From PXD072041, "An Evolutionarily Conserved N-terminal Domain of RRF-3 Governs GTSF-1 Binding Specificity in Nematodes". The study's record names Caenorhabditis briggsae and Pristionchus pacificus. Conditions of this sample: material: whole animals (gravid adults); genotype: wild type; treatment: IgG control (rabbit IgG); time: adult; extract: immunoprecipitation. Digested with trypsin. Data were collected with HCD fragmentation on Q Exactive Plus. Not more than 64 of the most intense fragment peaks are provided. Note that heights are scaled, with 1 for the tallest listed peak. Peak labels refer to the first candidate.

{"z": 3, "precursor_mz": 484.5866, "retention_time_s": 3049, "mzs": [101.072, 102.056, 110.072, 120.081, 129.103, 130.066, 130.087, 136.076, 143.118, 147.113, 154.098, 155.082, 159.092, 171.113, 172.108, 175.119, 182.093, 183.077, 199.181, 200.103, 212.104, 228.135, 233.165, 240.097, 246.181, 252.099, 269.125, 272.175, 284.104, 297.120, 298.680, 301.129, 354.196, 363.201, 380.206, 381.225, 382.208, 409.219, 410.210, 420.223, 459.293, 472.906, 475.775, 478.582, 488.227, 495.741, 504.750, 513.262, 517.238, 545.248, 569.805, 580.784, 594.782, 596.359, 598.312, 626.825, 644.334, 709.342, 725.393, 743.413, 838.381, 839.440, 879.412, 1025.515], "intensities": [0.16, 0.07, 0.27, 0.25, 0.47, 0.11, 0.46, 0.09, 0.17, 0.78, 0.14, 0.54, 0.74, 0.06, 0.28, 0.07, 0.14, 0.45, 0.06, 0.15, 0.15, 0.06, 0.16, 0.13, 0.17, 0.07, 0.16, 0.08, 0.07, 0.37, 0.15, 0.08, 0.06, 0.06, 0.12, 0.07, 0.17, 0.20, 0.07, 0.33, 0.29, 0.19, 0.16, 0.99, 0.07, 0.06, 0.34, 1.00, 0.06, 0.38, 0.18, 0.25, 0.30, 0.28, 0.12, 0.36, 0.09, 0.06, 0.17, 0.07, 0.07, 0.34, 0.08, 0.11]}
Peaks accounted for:
y1 +K: 147.113
y2 +V: 246.181
y5 +GGV: 459.293
y6(2+) +H: 298.680
y7 +E: 725.393
y7(2+): 363.201
y8 +N: 839.440
y8(2+): 420.223
y9 +W: 1025.515
y9(2+): 513.262
y10(2+) +L: 569.805
y11(2+) +G: 598.312
y12(2+) +G: 626.825
b2 +QA: 200.103
y1-18: 129.103
y1-17: 130.087
y7-18(2+): 354.196
y9-17(2+): 504.750
b2-18: 182.093
b2-17: 183.077
b3-17: 240.097
b4-17: 297.120
b5-18: 409.219
b7-18: 709.342
b8-18: 838.381
b9-18(2+): 488.227
b11-18(2+): 545.248
b12-18(2+): 594.782
a1: 101.072
a2: 172.108
p-18(3+): 478.582
internal-GL-28: 143.118
internal-GL: 171.113
internal-GGL: 228.135
internal-WN: 301.129
imm. E: 102.056
imm. H: 110.072
imm. W: 159.092
Call: QAGGLWNEHGGVVK, near certain, 99%
Modified residues: none | Chemical formula: C64H98N20O19 | Monoisotopic mass: 1450.7317 Da | Precursor mass error: +4.3 ppm | Matched intensity: 74% | Bonds covered: 10 of 13 | Protein's organism: Pristionchus pacificus | Measured neutral mass: 1450.738 Da | Order not fixed by the main ion series: Q1-A2, G10-V12